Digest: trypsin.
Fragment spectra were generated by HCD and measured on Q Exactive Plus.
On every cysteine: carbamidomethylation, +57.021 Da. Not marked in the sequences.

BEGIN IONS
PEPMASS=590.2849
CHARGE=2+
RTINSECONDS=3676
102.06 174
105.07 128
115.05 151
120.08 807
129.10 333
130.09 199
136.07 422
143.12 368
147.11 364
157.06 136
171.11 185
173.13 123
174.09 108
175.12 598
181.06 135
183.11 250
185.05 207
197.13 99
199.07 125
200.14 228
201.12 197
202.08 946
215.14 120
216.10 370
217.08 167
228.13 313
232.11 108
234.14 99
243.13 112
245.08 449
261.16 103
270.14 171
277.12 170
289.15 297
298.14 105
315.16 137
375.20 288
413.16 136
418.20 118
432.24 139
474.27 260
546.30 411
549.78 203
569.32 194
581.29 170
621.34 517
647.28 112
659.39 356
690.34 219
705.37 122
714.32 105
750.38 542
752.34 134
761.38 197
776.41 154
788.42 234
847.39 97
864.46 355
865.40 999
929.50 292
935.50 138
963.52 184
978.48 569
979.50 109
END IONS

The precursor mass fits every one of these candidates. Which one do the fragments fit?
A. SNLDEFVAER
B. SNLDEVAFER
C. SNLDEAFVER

Option A: SNLDEFVAER.

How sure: very strong
Peak labels: 175.12 = y1; 375.20 = y3; 474.27 = y4; 621.34 = y5; 750.38 = y6; 865.40 = y7; 978.48 = y8; 202.08 = b2; 315.16 = b3; 847.39 = y7-18; 185.05 = b2-17; 298.14 = b3-17; 413.16 = b4-17; 174.09 = a2; 102.06 = imm(E); 120.08 = imm(F)